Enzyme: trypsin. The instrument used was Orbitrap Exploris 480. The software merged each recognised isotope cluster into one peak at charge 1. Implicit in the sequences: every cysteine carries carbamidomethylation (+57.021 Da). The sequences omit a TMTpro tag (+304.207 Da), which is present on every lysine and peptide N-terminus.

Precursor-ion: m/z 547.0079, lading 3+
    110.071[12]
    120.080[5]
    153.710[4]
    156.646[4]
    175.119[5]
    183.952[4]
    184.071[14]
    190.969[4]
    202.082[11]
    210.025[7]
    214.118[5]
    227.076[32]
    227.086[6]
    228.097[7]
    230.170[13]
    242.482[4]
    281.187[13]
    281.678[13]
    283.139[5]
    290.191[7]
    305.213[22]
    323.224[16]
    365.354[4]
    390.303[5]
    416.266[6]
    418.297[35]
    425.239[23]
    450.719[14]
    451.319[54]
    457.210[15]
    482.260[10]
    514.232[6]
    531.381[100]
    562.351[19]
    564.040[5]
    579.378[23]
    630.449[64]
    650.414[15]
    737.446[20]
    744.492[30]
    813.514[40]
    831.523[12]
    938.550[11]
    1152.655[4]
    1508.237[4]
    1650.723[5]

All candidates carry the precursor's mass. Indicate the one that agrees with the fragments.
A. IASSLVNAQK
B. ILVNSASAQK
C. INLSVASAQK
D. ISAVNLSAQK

Option B.

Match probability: 99%
Ions assigned: 451.319 y1+; 579.378 y2+; 290.191 y2++; 650.414 y3+; 737.446 y4+; 418.297 b1+; 531.381 b2+; 630.449 b3+; 744.492 b4+; 831.523 b5+; 562.351 y2-NH3+; 281.678 y2-NH3++; 813.514 b5-H2O+; 390.303 a1+; 184.071 int NS-H2O; 202.082 int NS; 214.118 int VN; 305.213 whole tag